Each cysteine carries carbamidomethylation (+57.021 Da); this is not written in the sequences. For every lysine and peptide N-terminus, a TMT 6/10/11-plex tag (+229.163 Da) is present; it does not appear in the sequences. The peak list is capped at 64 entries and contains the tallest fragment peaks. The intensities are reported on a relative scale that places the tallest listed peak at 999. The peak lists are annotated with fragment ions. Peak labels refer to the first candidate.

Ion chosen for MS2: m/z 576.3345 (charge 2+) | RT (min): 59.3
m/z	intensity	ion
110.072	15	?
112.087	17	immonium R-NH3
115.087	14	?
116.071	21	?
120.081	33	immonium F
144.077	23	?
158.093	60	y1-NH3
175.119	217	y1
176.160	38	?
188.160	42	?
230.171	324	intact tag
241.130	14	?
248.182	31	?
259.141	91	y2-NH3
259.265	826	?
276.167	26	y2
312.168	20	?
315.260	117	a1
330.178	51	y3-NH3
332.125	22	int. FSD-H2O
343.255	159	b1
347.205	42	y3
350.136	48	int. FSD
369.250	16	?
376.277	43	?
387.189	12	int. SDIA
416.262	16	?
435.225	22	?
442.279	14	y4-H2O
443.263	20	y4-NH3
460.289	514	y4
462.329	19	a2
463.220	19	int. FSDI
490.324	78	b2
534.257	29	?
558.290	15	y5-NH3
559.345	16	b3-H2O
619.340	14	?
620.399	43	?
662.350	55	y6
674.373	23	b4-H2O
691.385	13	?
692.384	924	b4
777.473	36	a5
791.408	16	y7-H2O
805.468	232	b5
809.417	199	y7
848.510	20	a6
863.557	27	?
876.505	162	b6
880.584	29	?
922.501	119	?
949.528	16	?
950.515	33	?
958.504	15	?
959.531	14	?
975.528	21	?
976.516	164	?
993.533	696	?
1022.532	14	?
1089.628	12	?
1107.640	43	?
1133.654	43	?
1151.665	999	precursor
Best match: LFSDIATR
Posterior probability: 99%
Alternatives: -
Mods: only the fixed ones | Theoretical neutral mass: 1150.6549 Da | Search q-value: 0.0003 | Organism: Bacillus subtilis | Order not fixed by the main ion series: S3-D4

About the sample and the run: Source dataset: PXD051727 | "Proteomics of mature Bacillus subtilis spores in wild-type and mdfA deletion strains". The origin of the sample is Bacillus subtilis PY79. Experimental condition: strain: PY79; material: mature spores; extract: high pH reversed-phase peptide fraction; fraction: 5. Cleaved with trypsin. Instrument = Orbitrap Fusion.